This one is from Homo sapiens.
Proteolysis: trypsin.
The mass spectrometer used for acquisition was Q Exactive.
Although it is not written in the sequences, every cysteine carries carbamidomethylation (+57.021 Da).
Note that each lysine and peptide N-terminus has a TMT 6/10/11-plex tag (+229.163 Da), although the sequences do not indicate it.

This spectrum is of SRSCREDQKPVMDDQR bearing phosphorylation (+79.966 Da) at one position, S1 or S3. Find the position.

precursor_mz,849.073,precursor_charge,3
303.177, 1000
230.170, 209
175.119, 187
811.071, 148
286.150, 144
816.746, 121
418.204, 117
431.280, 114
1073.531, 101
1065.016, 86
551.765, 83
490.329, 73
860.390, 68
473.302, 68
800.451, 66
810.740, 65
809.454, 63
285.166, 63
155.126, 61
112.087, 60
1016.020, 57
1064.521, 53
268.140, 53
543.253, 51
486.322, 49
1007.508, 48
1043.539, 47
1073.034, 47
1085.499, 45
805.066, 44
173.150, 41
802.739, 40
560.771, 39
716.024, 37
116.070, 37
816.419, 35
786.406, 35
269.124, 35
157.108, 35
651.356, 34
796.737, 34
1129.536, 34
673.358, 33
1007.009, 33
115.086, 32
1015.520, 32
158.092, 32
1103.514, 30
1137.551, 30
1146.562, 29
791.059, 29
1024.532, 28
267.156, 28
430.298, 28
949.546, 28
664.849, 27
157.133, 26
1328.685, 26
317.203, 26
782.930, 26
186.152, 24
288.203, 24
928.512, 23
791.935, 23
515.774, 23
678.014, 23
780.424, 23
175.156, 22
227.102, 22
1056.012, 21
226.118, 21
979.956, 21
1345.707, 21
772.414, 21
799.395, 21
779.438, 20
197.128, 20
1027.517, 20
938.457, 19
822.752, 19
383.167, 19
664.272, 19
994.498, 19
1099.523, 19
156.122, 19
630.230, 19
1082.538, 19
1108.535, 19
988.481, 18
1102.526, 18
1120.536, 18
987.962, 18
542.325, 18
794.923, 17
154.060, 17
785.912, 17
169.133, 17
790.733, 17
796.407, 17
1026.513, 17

SRS[Phospho]CREDQKPVMDDQR, with S3 as the site. ion(s): b1 at 317.203 and b2 at 473.302 | fits: S3 | does not fit: S1.

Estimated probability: 0.99
What each peak is: {"imm R-NH3": 112.09, "y1-H2O": 157.11, "y1-NH3": 158.09, "int PV-CO": 169.13, "y1": 175.12, "int PV": 197.13, "cleaved tag": 230.17, "y2-H2O": 285.17, "y2-NH3": 286.15, "y2": 303.18, "b1": 317.20, "y3": 418.20, "b2": 473.30, "int QK": 486.32, "b3-H3PO4": 542.33, "b7-H3PO4²⁺": 551.77, "y5": 664.27, "y9-NH3²⁺": 664.85, "y9²⁺": 673.36, "precursor-H3PO4³⁺": 816.42, "y7": 860.39, "y14-H3PO4²⁺": 987.96, "b13-H3PO4²⁺": 1015.52, "b13-H3PO4²⁺ isotope": 1016.02, "b14-H3PO4²⁺": 1073.03, "b14-H3PO4²⁺ isotope": 1073.53, "b7-H3PO4": 1102.53, "y9-NH3": 1328.69, "y9": 1345.71}